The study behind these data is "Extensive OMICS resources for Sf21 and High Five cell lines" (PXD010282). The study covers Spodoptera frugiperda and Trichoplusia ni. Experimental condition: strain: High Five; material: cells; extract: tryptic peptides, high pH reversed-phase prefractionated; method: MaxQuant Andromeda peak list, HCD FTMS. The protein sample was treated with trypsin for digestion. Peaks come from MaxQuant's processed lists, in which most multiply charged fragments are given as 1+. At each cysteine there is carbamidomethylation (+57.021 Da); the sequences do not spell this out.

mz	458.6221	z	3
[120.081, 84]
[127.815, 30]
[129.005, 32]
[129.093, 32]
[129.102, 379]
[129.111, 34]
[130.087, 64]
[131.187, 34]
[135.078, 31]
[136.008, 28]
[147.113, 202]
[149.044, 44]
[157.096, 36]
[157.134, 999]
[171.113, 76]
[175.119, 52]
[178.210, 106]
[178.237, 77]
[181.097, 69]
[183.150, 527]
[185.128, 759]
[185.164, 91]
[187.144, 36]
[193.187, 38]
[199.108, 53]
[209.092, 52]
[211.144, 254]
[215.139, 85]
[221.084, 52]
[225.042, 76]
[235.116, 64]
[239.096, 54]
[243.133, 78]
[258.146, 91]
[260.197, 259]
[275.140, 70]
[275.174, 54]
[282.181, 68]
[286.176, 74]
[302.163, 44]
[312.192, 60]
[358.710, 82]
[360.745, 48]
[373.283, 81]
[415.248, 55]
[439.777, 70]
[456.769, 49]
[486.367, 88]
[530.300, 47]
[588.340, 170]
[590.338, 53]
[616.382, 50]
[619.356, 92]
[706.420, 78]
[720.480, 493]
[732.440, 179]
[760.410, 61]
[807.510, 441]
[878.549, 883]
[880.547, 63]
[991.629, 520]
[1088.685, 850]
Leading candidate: ALTPLASPHLILK
Estimated confidence: very strong, 99%
Calculated monoisotopic mass: 1372.8442 Da; Mass error: +0.2 ppm; Cleavages seen: 10 of 12; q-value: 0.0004; Measured neutral mass: 1372.844 Da; Specificity: one end was not made by the enzyme
Assignments: 157.134 = a2+ | 878.549 = y8+ | 1088.685 = y10+ | 185.128 = b2+ | 183.150 = int. PL-CO | 991.629 = y9+ | 720.480 = y6+ | 807.510 = y7+ | 129.102 = y1-H2O+ | 260.197 = y2+ | 211.144 = int. PL | 147.113 = y1+ | 486.367 = y4+ | 215.139 = int. LT | 373.283 = y3+ | 171.113 = int. TP-CO | 286.176 = b3+ | 439.777 = y8++ | 181.097 = int. TP-H2O | 282.181 = int. PLA | 130.087 = y1-NH3+ | 312.192 = int. LTP | 199.108 = int. TP | 360.745 = y6++ | 187.144 = y3++